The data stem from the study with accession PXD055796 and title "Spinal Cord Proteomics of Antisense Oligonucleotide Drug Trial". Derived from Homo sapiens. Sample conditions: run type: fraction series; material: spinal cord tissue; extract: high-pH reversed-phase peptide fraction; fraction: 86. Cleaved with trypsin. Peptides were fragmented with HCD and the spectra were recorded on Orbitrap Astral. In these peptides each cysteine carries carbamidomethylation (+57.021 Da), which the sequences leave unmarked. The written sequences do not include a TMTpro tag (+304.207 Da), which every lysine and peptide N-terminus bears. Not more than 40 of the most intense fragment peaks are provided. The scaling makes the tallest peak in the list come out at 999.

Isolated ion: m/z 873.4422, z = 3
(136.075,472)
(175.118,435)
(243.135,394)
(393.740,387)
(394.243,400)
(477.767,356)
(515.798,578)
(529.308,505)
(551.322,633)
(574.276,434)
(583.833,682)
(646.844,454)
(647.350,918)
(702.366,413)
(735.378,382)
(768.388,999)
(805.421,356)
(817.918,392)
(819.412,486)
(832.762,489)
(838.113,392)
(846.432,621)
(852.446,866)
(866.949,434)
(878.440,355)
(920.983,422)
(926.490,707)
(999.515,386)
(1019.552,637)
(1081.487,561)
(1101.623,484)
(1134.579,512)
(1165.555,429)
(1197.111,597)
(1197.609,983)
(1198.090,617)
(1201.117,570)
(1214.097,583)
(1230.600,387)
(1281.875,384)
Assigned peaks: Y immonium = 136.08, y_1 = 175.12, b_4^2 = 393.74, b_6-NH3^2 = 477.77, y_5-CH4SO = 529.31, b_9^2 = 646.84, b_10-NH3^2 = 702.37, b_11^2 = 768.39, y_7-CH4SO = 805.42, b_13-NH3^2 = 866.95, y_9-CH4SO = 1019.55, b_17-H2O^2 = 1134.58, b_19-NH3^2 = 1214.10
Peptide call: LRPDANSAYQDTLEFLM[Oxidation]ASR
Conf.: 60%
Close rivals: other, 40%
Observed mass: 2617.305 Da